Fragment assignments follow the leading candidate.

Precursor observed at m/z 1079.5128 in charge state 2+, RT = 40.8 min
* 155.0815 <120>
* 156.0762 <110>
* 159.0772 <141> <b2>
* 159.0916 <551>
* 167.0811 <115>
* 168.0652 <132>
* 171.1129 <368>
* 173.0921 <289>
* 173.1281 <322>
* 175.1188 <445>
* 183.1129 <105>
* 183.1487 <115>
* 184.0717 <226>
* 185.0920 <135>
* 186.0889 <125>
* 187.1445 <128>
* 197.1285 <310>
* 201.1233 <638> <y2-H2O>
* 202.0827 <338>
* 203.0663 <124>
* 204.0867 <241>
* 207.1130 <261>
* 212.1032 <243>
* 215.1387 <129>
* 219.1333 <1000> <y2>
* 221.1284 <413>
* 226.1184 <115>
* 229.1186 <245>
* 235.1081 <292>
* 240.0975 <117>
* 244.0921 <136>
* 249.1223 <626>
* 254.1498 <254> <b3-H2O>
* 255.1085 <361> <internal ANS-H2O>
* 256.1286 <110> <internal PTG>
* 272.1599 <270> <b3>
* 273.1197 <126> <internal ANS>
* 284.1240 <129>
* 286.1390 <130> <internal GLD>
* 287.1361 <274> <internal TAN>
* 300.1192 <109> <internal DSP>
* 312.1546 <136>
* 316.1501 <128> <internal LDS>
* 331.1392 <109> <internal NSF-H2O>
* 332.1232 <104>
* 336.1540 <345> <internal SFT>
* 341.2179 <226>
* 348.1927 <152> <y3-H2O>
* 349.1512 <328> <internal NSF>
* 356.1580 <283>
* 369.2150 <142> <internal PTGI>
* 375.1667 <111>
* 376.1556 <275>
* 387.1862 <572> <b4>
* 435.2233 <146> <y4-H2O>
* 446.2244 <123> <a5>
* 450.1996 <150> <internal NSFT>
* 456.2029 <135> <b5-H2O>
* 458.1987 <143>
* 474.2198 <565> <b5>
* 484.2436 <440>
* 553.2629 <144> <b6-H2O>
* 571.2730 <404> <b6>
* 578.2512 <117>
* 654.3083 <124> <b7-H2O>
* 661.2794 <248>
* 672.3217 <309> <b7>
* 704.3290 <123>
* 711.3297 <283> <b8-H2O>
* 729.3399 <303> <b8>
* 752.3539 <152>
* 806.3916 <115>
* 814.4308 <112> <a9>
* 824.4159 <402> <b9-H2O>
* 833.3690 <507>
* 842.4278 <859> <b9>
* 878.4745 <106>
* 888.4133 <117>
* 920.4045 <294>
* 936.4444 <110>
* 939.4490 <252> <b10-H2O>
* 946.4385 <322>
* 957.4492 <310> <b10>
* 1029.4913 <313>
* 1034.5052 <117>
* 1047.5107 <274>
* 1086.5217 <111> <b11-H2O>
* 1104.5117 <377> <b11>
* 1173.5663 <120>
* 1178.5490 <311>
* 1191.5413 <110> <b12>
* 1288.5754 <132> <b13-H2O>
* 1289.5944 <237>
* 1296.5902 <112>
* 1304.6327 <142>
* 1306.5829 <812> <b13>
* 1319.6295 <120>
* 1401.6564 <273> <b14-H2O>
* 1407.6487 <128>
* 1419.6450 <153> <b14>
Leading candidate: TGLDSPTGIDFSDITANSFTV, 99%
PTMs: none | Formula: C94H144N22O36 | Explained intensity: 48% | Bonds covered: 14 of 20 | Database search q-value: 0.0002 | From protein: Fibronectin (FN1, P02751) | Protein's organism: Homo sapiens | Termini: one end was not made by the enzyme | Order taken from the database: T1-G2, T15-F19, T20-V21

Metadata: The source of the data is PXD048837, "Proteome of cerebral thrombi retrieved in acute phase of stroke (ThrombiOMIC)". Species sampled: Homo sapiens. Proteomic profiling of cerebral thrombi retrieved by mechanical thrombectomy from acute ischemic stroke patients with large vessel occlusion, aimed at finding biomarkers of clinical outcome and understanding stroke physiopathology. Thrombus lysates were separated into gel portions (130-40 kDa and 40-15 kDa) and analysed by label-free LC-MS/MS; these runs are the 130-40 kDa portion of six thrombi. Experimental condition: material: cerebral thrombus; clinical group: acute ischemic stroke with large vessel occlusion; treatment: mechanical thrombectomy; extract: gel portion 130-40 kDa, in-gel tryptic digest. Cleavage enzyme: trypsin. Instrument used: Q Exactive. Fragmentation used: HCD.